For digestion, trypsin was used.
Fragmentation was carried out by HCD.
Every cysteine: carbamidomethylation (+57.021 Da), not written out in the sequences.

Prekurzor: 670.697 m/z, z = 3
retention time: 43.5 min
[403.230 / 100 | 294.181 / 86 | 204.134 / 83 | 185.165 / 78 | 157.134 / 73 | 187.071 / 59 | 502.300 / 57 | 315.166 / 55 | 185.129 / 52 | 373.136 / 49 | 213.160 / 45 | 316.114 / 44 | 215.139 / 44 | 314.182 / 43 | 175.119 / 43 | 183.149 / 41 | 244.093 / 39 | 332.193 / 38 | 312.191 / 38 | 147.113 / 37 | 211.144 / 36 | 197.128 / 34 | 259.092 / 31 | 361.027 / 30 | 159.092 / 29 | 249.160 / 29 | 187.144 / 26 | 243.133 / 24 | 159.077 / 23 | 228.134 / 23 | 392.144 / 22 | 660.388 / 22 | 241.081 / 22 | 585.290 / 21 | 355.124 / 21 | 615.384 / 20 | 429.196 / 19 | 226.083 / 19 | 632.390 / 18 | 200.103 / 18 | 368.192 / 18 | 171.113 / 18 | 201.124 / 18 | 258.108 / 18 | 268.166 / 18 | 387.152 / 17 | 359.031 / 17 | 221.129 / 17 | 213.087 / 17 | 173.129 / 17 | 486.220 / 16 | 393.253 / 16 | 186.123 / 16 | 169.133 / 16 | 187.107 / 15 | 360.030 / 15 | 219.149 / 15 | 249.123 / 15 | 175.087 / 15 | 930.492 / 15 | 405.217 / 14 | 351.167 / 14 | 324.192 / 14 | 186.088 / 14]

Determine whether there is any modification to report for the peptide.
The answer is no.

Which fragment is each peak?
* 147.113 = y1
* 185.165 = a2
* 186.123 = y2-H2O
* 187.107 = y2-NH3
* 204.134 = y2
* 213.160 = b2
* 258.108 = int. AGE
* 294.181 = int. PLT-H2O
* 312.191 = int. PLT
* 314.182 = y3-H2O
* 315.166 = y3-NH3
* 316.114 = int. GEE
* 332.193 = y3
* 355.124 = int. NEE-H2O
* 373.136 = int. NEE
* 387.152 = int. AGEE
* 403.230 = y4
* 429.196 = int. GEEI
* 486.220 = int. LNEE
* 502.300 = y5
* 585.290 = b5
* 615.384 = y6
* 930.492 = y9

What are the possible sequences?
VLNEEPLTLAGEEIVAQGK 0.99

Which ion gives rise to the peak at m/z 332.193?
The peak at m/z 332.193 belongs to y3, i.e. the last 3 residues (QGK), charge 1+.

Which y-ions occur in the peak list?
y1, y2, y3, y4, y5, y6 and y9.